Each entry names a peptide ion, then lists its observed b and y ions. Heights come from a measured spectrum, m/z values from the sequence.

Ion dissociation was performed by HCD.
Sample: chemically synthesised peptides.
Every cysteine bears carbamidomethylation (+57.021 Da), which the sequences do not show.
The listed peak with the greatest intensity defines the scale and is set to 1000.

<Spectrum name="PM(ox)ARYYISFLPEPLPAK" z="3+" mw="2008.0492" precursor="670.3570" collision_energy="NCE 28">
<mz_values>147.113 218.150 245.095 263.173 315.203 376.221 399.684 432.763 456.226 499.742 525.340 573.276 629.818 654.382 751.435 769.419 798.360 864.519 911.444 998.476 1011.587 1098.619 1145.545 1258.629</mz_values>
<intensity_values>84 15 102 11 272 375 83 66 115 246 335 147 74 65 1000 25 58 80 61 106 52 38 160 75</intensity_values>
<label>"y1" "y2" "b2" "y5^2" "y3" "y7^2" "b6^2" "y8^2" "b7^2" "b8^2" "y5" "b9^2" "b10^2" "y6" "y7" "y13^2" "b6" "y8" "b7" "b8" "y9" "y10" "b9" "b10"</label>
</Spectrum>

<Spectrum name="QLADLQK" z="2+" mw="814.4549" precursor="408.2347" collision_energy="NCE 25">
<mz_values>147.113 242.150 275.171 287.663 313.187 344.205 388.255 428.214 503.282 541.298 574.320 669.357 687.404</mz_values>
<intensity_values>263 133 124 138 14 35 404 45 461 23 1000 31 90</intensity_values>
<label>"y1" "b2" "y2" "y5^2" "b3" "y6^2" "y3" "b4" "y4" "b5" "y5" "b6" "y6"</label>
</Spectrum>

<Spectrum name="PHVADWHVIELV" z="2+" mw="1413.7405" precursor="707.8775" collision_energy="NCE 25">
<mz_values>118.086 231.170 235.119 334.187 360.213 405.224 422.198 471.733 473.297 520.251 528.275 572.365 592.796 649.338 659.351 706.331 709.424 843.390 895.504 942.458 1010.531 1055.542 1081.568 1180.636 1184.585</mz_values>
<intensity_values>32 98 320 56 46 26 110 225 46 98 204 17 1000 698 109 33 30 50 54 120 17 113 77 122 54</intensity_values>
<label>"y1" "y2" "b2" "b3" "y3" "b4" "b7^2" "b8^2" "y4" "b5" "b9^2" "y5" "b10^2" "b11^2" "y11^2" "b6" "y6" "b7" "y7" "b8" "y8" "b9" "y9" "y10" "b10"</label>
</Spectrum>

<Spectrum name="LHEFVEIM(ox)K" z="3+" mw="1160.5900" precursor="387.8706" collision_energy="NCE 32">
<mz_values>147.113 251.150 294.148 380.193 407.232 527.261 536.275 626.330 635.343 755.372</mz_values>
<intensity_values>167 639 327 1000 221 398 226 68 15 17</intensity_values>
<label>"y1" "b2" "y2" "b3" "y3" "b4" "y4" "b5" "y5" "b6"</label>
</Spectrum>

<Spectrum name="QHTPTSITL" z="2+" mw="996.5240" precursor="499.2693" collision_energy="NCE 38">
<mz_values>132.102 233.150 266.125 283.140 367.172 435.240 565.273 652.305 765.389</mz_values>
<intensity_values>567 1000 597 18 493 25 40 164 53</intensity_values>
<label>"y1" "y2" "b2" "b5^2" "b3" "y8^2" "b5" "b6" "b7"</label>
</Spectrum>

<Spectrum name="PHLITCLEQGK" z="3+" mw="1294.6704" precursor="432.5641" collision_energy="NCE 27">
<mz_values>147.113 204.134 235.119 281.671 287.663 332.193 348.203 361.686 367.679 418.203 461.235 461.287 562.335 574.320 722.365 734.350 835.398</mz_values>
<intensity_values>71 253 667 173 77 300 328 95 126 77 778 298 190 1000 374 363 116</intensity_values>
<label>"y1" "y2" "b2" "b5^2" "y5^2" "y3" "b3" "b6^2" "y6^2" "y7^2" "y4" "b4" "b5" "y5" "b6" "y6" "y7"</label>
</Spectrum>

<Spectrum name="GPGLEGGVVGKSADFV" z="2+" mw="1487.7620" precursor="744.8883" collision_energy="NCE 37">
<mz_values>118.086 155.081 212.103 265.155 325.187 451.219 454.230 511.251 538.251 568.273 639.340 666.346 667.341 723.367 766.409 822.436 823.431 921.504 951.526 978.525 1035.547 1109.595 1164.589 1224.622 1277.674 1334.695</mz_values>
<intensity_values>27 500 1000 147 124 5 93 34 10 29 58 79 63 186 28 94 31 12 9 18 51 8 34 17 6 14</intensity_values>
<label>"y1" "b2" "b3" "y2" "b4" "y4" "b5" "b6" "y5" "b7" "y13^2" "y6" "b8" "y7" "b9" "y8" "b10" "y9" "b11" "y10" "y11" "b13" "y12" "b14" "y13" "y14"</label>
</Spectrum>

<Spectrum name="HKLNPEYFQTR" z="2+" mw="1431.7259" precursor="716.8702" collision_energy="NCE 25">
<mz_values>175.119 266.161 276.167 379.245 404.225 470.730 493.288 527.751 551.294 590.341 648.341 714.357 719.383 843.400 882.447 940.452 1029.515 1054.495 1157.574 1167.579 1258.621 1295.674</mz_values>
<intensity_values>35 698 13 234 15 8 318 7 34 6 532 71 41 18 20 563 15 427 10 1000 7 58</intensity_values>
<label>"y1" "b2" "y2" "b3" "y3" "y7^2" "b4" "y8^2" "y4" "b5" "y10^2" "y5" "b6" "y6" "b7" "y7" "b8" "y8" "b9" "y9" "b10" "y10"</label>
</Spectrum>

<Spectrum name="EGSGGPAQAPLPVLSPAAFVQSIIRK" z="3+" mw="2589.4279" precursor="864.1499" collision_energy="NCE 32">
<mz_values>147.113 187.071 274.103 303.214 331.125 372.740 388.146 416.298 422.274 495.808 529.382 531.327 556.236 566.846 615.372 616.414 658.888 684.295 715.430 744.473 755.332 813.490 843.541 870.033 918.559 954.077 965.469 990.609 1018.107 1053.625 1061.647 1102.152 1132.684 1161.590 1229.736 1274.674 1316.769 1361.706 1429.853 1528.921 1625.974 1836.111</mz_values>
<intensity_values>53 46 15 98 29 17 67 63 32 42 53 86 89 20 663 197 289 142 159 262 319 1000 204 90 741 428 392 250 62 34 169 103 140 161 911 41 485 47 195 39 155 26</intensity_values>
<label>"y1" "b2" "b3" "y2" "b4" "y6^2" "b5" "y3" "y7^2" "y8^2" "y4" "y9^2" "b7" "y10^2" "y11^2" "y5" "y12^2" "b8" "y13^2" "y6" "b9" "y15^2" "y7" "y16^2" "y17^2" "y18^2" "b11" "y8" "y19^2" "y20^2" "y9" "y21^2" "y10" "b13" "y11" "b14" "y12" "b15" "y13" "y14" "y15" "y17"</label>
</Spectrum>

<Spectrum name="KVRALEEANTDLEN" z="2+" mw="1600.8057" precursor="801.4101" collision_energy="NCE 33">
<mz_values>133.061 228.171 262.103 375.187 384.272 413.743 449.261 455.309 506.283 556.807 568.393 614.320 670.862 697.436 735.383 826.478 897.515 1011.558 1112.606 1227.633 1340.717 1469.759</mz_values>
<intensity_values>193 10 103 38 47 42 101 25 165 98 99 1000 146 166 106 221 196 158 46 407 68 20</intensity_values>
<label>"y1" "b2" "y2" "y3" "b3" "b7^2" "b8^2" "b4" "b9^2" "b10^2" "b5" "b11^2" "b12^2" "b6" "b13^2" "b7" "b8" "b9" "b10" "b11" "b12" "b13"</label>
</Spectrum>

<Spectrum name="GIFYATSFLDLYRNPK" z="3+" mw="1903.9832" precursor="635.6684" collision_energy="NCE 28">
<mz_values>147.113 171.113 244.166 318.181 358.208 395.732 453.246 481.245 509.788 514.310 583.322 626.838 677.362 677.373 712.880 790.457 794.412 867.946 905.484 1018.568 1165.636 1252.668 1353.716 1424.753</mz_values>
<intensity_values>31 151 81 164 50 14 29 17 14 25 40 132 405 405 1000 56 897 987 53 45 24 22 14 9</intensity_values>
<label>"y1" "b2" "y2" "b3" "y3" "y6^2" "y7^2" "b4" "y8^2" "y4" "y9^2" "y10^2" "y11^2" "y5" "y12^2" "y6" "y13^2" "y14^2" "y7" "y8" "y9" "y10" "y11" "y12"</label>
</Spectrum>

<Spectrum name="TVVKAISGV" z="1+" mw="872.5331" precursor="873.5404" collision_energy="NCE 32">
<mz_values>175.108 201.123 262.140 300.192 375.224 428.287 446.261 499.324 574.356 612.408 673.424 699.440 756.461</mz_values>
<intensity_values>6 407 35 223 14 166 19 1000 311 510 143 170 55</intensity_values>
<label>"y2" "b2" "y3" "b3" "y4" "b4" "y5" "b5" "y6" "b6" "y7" "b7" "b8"</label>
</Spectrum>